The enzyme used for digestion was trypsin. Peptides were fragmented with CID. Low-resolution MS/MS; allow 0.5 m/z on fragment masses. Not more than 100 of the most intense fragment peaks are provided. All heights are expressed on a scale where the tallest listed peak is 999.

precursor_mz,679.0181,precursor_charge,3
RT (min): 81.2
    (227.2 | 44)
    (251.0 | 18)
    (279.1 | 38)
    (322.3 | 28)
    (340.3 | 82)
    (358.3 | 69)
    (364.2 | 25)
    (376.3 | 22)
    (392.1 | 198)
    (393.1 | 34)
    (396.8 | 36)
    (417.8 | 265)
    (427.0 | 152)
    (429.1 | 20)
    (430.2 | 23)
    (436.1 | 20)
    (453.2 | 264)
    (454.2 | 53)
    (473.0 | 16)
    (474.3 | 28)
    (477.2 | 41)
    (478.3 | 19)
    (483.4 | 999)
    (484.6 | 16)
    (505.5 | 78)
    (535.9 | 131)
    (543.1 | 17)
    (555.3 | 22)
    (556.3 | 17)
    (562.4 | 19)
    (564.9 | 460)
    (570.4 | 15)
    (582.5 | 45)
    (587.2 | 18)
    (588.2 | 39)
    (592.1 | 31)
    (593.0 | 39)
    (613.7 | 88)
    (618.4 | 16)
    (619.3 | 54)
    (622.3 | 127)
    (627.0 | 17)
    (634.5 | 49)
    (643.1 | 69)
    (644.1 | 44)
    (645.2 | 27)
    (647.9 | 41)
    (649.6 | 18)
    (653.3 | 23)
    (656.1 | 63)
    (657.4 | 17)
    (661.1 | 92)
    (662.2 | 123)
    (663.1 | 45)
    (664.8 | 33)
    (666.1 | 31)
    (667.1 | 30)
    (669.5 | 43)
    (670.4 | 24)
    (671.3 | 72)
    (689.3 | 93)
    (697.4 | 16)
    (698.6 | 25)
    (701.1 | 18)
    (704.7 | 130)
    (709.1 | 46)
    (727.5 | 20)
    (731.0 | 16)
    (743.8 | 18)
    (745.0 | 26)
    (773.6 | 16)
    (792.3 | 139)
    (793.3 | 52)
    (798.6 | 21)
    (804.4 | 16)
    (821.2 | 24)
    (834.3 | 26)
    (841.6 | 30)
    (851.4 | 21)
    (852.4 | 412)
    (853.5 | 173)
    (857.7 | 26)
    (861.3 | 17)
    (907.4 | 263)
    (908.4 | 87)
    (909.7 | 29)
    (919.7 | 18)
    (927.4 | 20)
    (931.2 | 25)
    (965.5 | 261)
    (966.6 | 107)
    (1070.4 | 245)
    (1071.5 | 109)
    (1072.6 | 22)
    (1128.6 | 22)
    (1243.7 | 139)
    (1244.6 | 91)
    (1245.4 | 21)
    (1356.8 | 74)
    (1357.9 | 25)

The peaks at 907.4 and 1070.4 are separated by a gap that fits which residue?
The distance between the peaks is 163.0, which fits the residue mass of tyrosine (Y), 163.1.

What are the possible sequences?
[+229.1629]-SLGTTYIYDIPEMFR [high]

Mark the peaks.
322.3  y2
453.2  y3
340.3  y5^2
907.4  y7
1070.4  y8
535.9  y8^2
430.2  b2
689.3  b5
852.4  b6
427.0  b6^2
965.5  b7
483.4  b7^2
1128.6  b8
564.9  b8^2
1243.7  b9
622.3  b9^2
1356.8  b10
662.2  y5-NH3
792.3  y6 or b12^2
663.1  y5-NH3 isotope
853.5  b6 isotope
908.4  y7 isotope
966.6  b7 isotope
1071.5  y8 isotope
1244.6  b9 isotope
1357.9  b10 isotope

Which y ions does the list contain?
y2, y3, y5, y7 and y8.

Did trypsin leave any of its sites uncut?
No site was missed.